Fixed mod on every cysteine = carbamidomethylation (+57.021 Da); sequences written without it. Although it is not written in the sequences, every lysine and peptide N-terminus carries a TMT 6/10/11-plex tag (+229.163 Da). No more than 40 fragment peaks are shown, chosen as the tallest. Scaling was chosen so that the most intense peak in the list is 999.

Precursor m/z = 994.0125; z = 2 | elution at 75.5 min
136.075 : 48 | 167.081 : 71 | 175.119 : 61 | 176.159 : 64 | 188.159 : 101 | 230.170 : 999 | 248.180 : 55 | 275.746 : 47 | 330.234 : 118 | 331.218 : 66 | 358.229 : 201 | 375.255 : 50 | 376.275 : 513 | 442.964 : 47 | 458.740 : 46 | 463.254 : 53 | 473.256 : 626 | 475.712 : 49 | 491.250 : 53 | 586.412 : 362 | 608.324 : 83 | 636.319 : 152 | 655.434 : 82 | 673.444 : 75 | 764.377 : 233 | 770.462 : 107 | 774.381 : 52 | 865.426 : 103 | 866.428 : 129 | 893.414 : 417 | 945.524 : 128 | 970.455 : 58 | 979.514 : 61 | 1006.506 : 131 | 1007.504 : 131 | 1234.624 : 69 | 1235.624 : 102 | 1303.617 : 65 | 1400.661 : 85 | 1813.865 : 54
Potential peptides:
#1 QDYQEILDS(ph)PIK | confident
PTMs: phosphorylation on S9
Elemental formula: C80[13C]8H142N17[15N]2O30P
Calculated monoisotopic mass: 1986.0117 Da
Error: -0.6 ppm
Share of listed intensity explained: 75%
Backbone bonds with an ion: 9 of 11
Protein match: Solute carrier family 35 member G2 (SLC35G2, Q8TBE7)
Location: 401-412
Fragment annotation: whole tag at 230.170 | b(2) at 473.256 | y(1) at 376.275 | b(5) at 893.414 | y(3) at 586.412 | b(4) at 764.377 | b(1) at 358.229 | b(3) at 636.319 | b(6) 13C at 1007.504 | b(6) at 1006.506 | a(1) at 330.234 | y(5)-H3PO4 at 770.462 | a(5) at 865.426 | b(8) 13C at 1235.624 | a(3) at 608.324 | y(4)-H3PO4 at 655.434 | b(8) at 1234.624 | imm. Y at 136.075

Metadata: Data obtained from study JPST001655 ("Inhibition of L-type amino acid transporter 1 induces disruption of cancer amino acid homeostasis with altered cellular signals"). The specimen is from Homo sapiens. Sample details: material: biliary tract cancer cells; strain: KKU-100; time: 30 min; extract: Fe(III)-IMAC phosphopeptide enrichment. Digestion of the proteins employed trypsin. MS used: Q Exactive.